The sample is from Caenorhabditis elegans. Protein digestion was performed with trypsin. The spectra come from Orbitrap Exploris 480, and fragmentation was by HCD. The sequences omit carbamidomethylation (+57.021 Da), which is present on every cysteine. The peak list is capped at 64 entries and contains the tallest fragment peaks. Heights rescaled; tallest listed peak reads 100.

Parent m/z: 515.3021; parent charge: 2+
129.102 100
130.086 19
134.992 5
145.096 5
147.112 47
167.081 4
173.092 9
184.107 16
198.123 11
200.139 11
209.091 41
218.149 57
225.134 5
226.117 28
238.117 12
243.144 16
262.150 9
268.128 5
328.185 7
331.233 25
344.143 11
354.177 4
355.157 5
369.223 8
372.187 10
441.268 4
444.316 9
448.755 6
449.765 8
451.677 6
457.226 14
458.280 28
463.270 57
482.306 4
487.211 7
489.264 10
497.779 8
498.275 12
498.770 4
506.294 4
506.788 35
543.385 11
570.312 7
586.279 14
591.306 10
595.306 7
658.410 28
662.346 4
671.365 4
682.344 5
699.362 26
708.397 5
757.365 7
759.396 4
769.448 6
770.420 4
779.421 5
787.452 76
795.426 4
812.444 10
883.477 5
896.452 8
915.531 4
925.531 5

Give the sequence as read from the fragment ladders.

Charge 2+ and m/z 515.3021 put the neutral mass of the precursor at 1028.590 Da.

y series (read from the C-terminus; start 19.018, water plus a proton):
y1 147.112: +128.094 = K
y2 218.149: +71.037 = A
y3 331.233: +113.084 = L/I
y4 444.316: +113.083 = L/I
y5 543.385: +99.069 = V
y6 658.410: +115.025 = D
y7 787.452: +129.042 = E
Intact peptide (MH+) less the final y ion: 242.14 = possibly E + L/I, or K + N (order not shown)

b-ion ladder, read starting at the N-terminus, from a single proton (1.007):
b2 243.144: +242.137 = possibly E + L/I, or K + N (order not shown)
b3 372.187: +129.043 = E
b4 487.211: +115.024 = D
b5 586.279: +99.068 = V
b6 699.362: +113.083 = L/I
b7 812.444: +113.082 = L/I
b8 883.477: +71.033 = A
The whole peptide (MH+ - H2O) lies 128.11 above the last b ion, matching K

That gives {242.137}EDVLLAK; these steps do not settle the rest. I and L are not distinguished.

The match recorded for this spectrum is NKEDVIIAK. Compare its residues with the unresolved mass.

242.137: NK, 242.138 by calculation
Its calculated mass is 1028.587 Da, and the precursor gives 1028.590.

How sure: 99%
Fragment annotation: 147.112 (y1), 218.149 (y2), 331.233 (y3), 444.316 (y4), 543.385 (y5), 658.410 (y6), 787.452 (y7), 458.280 (y8^2+), 243.144 (b2), 372.187 (b3), 487.211 (b4), 586.279 (b5), 699.362 (b6), 812.444 (b7), 883.477 (b8), 129.102 (y1-H2O), 130.086 (y1-NH3), 200.139 (y2-H2O), 769.448 (y7-H2O), 770.420 (y7-NH3), 449.765 (y8-NH3^2+), 225.134 (b2-H2O), 226.117 (b2-NH3), 354.177 (b3-H2O), 355.157 (b3-NH3), 682.344 (b6-NH3), 795.426 (b7-NH3), 671.365 (a6), 506.294 (precursor-H2O^2+), 506.788 (precursor-NH3^2+), 328.185 (internal DVI), 344.143 (internal EDV), 441.268 (internal DVII), 457.226 (internal EDVI)